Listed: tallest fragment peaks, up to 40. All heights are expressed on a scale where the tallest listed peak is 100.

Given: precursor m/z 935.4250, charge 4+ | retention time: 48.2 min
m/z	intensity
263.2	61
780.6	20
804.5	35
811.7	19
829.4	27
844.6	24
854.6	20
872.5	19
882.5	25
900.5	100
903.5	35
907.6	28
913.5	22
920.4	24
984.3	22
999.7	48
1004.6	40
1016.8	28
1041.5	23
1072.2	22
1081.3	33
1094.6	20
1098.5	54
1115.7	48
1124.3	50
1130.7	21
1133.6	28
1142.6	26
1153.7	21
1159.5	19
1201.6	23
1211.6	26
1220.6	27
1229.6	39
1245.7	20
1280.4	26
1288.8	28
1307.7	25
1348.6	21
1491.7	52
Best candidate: GHYKSQQAPPELNSESEDYSPSSSETVRSPNSPF
Confidence: probable, 90%
Alternatives: nothing close
PTMs: none
Chemical formula: C159H236N44O61
Calculated mass: 3737.6718 Da
Precursor mass error: -0.2 ppm
Intensity explained: 59%
Bond coverage: 14 of 33
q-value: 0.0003
Source protein: non-specific serine/threonine protein kinase (DCLK1, A0A6J0SWQ0)
Location: 707-740
Protein's organism: Pogona vitticeps
Neutral mass: 3737.671 Da
Peak identities:
263.2,y2
804.5,y7
811.7,b22^3
829.4,b7
872.5,a8
882.5,b8-H2O
900.5,b8
903.5,y8
999.7,b18^2
1004.6,y9
1072.2,b19-H2O^2
1081.3,b19^2
1094.6,b10
1115.7,b20-H2O^2 or y10-H2O
1124.3,b20^2
1130.7,b31^3
1133.6,y10
1220.6,y11
1307.7,y12
1491.7,y14

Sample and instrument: This one is from Pogona vitticeps. Proteolytic enzyme: trypsin. Data acquired on Orbitrap Fusion Lumos. Fragment tolerance: 0.5 m/z.